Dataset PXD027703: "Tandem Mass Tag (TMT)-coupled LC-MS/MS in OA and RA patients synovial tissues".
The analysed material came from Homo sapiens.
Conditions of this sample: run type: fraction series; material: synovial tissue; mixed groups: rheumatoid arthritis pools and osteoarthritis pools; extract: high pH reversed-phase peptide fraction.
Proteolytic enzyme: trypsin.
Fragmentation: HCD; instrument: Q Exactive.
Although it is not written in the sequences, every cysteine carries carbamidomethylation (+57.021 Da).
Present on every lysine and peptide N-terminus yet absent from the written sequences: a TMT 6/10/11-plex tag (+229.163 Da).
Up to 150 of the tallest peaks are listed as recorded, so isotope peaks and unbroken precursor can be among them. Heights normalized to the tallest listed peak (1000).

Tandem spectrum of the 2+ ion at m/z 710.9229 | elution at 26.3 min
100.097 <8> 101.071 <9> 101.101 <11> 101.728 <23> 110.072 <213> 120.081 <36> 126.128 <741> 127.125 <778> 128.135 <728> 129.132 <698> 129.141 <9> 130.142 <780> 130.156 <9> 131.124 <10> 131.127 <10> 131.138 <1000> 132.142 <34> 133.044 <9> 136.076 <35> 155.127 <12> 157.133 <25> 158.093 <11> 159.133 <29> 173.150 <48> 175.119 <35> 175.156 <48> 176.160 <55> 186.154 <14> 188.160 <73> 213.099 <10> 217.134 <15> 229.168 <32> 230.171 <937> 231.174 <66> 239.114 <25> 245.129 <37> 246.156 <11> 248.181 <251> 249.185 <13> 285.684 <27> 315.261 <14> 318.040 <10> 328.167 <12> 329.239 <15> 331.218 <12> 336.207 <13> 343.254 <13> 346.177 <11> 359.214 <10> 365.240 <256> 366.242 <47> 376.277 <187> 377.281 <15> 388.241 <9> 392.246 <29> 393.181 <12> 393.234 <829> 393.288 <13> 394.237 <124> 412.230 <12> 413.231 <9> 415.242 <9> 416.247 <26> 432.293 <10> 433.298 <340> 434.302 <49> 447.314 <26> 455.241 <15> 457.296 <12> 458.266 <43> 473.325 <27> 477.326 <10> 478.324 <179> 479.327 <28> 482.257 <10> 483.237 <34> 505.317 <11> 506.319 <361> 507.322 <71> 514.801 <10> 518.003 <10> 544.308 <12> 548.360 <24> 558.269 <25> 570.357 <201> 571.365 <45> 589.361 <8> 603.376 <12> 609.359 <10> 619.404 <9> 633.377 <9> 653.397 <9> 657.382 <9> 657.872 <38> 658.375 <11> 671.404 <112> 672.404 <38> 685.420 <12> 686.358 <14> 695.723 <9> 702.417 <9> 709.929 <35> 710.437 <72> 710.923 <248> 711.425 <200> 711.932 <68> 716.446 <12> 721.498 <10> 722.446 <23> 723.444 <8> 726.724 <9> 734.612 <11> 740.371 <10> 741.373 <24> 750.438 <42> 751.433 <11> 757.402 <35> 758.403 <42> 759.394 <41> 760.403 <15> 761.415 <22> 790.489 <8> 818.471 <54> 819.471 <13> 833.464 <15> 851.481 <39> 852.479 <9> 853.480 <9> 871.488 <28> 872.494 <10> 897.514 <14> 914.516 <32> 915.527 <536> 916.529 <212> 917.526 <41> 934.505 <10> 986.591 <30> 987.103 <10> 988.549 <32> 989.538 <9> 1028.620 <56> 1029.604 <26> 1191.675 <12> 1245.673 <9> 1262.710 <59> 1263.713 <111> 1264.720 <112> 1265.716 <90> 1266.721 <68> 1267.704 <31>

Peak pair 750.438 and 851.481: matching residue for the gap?
The difference is 101.043, which corresponds to threonine (T), residue mass 101.048.

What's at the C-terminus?
Lysine, K.

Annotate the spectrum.
| m/z | ion |
|---|---|
| 131.138 | reporter |
| 230.171 | tag ion |
| 393.234 | b_1 |
| 130.142 | reporter |
| 127.125 | reporter |
| 126.128 | reporter |
| 128.135 | reporter |
| 129.132 | reporter |
| 915.527 | y_6 |
| 506.319 | b_2 |
| 433.298 | y_2 |
| 365.240 | a_1 |
| 710.923 | parent^2+ |
| 110.072 | immonium H |
| 916.529 | y_6 isotope |
| 570.357 | y_3 |
| 711.425 | parent^2+ isotope |
| 376.277 | y_1 |
| 478.324 | a_2 |
| 394.237 | b_1 isotope |
| 671.404 | y_4 |
| 507.322 | b_2 isotope |
| 711.932 | parent^2+ 2nd isotope |
| 231.174 | tag ion isotope |
| 1028.620 | y_7 |
| 818.471 | y_5 |
| 434.302 | y_2 isotope |
| 366.242 | a_1 isotope |
| 571.365 | y_3 isotope |
| 458.266 | y_6^2+ |
| 750.438 | b_4 |
| 917.526 | y_6 2nd isotope |
| 851.481 | b_5 |
| 672.404 | y_4 isotope |
| 245.129 | internal PF |
| 120.081 | immonium F |
| 136.076 | immonium Y |
| 132.142 | reporter isotope |
| 483.237 | internal PFTH |
| 988.549 | b_6 |
| 479.327 | a_2 isotope |
| 239.114 | internal TH |
| 722.446 | a_4 |
| 377.281 | y_1 isotope |
| 217.134 | internal PF-28 |
| 897.514 | y_6-18 |
| 336.207 | y_4^2+ |
| 819.471 | y_5 isotope |
| 328.167 | internal PFT-18 |
| 603.376 | b_3 |
| 346.177 | internal PFT |
| 702.417 | parent-17^2+ |
| 653.397 | y_4-18 |
| 853.480 | b_5 2nd isotope |
| 852.479 | b_5 isotope |
| 129.141 | reporter |
| 723.444 | a_4 isotope |

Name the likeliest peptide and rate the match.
{"YIPFTHGK": 0.99}